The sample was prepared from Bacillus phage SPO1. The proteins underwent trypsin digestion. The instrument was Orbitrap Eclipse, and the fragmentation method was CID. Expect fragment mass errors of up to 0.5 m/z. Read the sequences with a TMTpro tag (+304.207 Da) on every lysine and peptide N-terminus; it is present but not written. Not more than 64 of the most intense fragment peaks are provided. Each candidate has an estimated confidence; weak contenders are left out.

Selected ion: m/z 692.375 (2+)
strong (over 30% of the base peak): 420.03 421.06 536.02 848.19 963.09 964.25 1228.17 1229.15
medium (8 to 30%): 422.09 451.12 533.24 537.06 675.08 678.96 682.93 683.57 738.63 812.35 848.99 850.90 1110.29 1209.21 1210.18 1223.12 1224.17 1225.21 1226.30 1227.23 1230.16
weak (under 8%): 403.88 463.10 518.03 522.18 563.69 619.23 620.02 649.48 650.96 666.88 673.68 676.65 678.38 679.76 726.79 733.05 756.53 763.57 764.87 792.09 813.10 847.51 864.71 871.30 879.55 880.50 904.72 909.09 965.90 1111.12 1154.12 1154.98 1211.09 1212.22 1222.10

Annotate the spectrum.
536.02 = y4; 964.25 = y8; 848.19 = b5; 421.06 = y3; 420.03 = b1; 537.06 = y4 isotope; 533.24 = b2; 422.09 = y3 isotope; 1110.29 = b7; 1111.12 = b7 isotope; 518.03 = y4-H2O

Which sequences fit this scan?
DISLDDFVR - secure